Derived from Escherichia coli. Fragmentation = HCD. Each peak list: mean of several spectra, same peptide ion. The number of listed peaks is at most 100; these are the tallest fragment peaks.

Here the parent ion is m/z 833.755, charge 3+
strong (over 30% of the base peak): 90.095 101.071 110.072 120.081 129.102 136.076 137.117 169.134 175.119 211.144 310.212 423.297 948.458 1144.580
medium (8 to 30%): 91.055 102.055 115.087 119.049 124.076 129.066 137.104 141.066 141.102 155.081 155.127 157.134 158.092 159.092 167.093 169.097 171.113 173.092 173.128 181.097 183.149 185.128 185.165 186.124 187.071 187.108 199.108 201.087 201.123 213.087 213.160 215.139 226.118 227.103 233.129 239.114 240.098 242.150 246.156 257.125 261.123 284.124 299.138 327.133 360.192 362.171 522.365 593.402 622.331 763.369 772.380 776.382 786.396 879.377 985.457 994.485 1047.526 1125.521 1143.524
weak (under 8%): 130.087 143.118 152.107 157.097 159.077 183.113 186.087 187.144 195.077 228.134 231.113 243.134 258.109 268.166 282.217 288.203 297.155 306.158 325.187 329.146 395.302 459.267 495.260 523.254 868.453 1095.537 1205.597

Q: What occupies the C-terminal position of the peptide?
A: R = arginine.

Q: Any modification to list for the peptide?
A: Yes, the peptide has carbamidomethylation on S9.

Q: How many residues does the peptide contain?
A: Its length is 21 residues.

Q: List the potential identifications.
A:
1. AEQQLDKDS(cam)AIVPVYYYVNAR, probability 99%

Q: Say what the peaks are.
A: 101.071 = Imm-Q, 102.055 = Imm-E, 136.076 = Imm-Y, 158.092 = y_1-NH3, 173.092 = a_2, 175.119 = y_1, 201.087 = b_2, 246.156 = y_2, 310.212 = int(IVP), 329.146 = b_3, 360.192 = int(PVY), 459.267 = y_4, 523.254 = int(PVYY), 622.331 = y_5, 948.458 = y_7, 1047.526 = y_8, 1125.521 = b_10-H2O, 1143.524 = b_10, 1144.580 = y_9, 1205.597 = y_20-H2O^2+